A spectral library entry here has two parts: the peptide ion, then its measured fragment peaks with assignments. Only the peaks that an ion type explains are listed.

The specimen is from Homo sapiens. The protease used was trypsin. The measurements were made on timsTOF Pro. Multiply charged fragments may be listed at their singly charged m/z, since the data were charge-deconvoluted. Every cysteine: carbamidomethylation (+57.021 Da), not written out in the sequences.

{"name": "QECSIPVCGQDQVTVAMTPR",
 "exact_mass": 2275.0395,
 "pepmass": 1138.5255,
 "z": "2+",
 "data": [[272.1693,53,"y2"],[373.2177,43,"y3"],[400.1223,17,"b3-H2O"],[418.1387,30,"b3"],[487.1552,85,"b4-H2O"],[504.2602,56,"y4"],[505.1693,87,"b4"],[575.2947,198,"y5"],[590.2579,92,"a5"],[618.2540,225,"b5"],[674.3635,16,"y6"],[775.4131,61,"y7"],[814.3753,36,"b7"],[974.4127,16,"b8"],[1002.5395,23,"y9"],[1462.6876,23,"y13"],[1658.8035,253,"y15"],[1771.8761,22,"y16"],[2276.0508,999,"prec"]]}
Match confidence: 99%